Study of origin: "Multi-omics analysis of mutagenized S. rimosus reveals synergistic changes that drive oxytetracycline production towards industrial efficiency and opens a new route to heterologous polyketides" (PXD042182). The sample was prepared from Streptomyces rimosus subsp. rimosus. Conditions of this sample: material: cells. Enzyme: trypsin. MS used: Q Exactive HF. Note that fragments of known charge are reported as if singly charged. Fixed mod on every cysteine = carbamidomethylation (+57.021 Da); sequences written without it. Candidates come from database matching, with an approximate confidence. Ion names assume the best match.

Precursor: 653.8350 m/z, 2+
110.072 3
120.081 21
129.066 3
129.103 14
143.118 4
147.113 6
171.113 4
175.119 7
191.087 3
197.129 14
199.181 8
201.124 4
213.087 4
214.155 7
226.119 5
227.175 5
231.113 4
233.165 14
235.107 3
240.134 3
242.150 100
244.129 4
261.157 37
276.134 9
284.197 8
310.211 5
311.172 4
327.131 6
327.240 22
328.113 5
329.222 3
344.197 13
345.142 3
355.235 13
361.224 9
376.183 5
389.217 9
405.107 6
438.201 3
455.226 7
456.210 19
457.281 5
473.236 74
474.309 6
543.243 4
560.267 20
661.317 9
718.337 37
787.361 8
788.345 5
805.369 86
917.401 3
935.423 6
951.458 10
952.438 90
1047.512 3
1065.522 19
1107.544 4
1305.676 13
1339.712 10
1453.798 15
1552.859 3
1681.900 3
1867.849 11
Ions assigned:
242.15  b3
952.44  y9
805.37  y8
473.24  y4
718.34  y7
261.16  y2
327.24  a4
120.08  imm(F)
560.27  y5
456.21  y4-NH3
1065.52  y10
129.10  y1-H2O
355.24  b4
661.32  y6
787.36  y8-H2O
199.18  internal-LL-CO
284.20  internal-GLL
455.23  y4-H2O
214.16  a3
327.13  internal-PDN
147.11  y1
788.35  y8-NH3
227.18  internal-LL
376.18  y3
171.11  internal-GL
543.24  y5-NH3
244.13  y2-NH3
213.09  internal-PD
143.12  internal-GL-CO
1047.51  y10-H2O
235.11  internal-FS
129.07  b2
Likeliest peptide: AGLLFSGTSPDNK
Probability: 99%
Mods: none; Bonds covered: 11 of 12; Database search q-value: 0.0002; From protein: CTP synthase (pyrG, A0ABY3ZAP3); Location: 488-500; Taxon: Streptomyces rimosus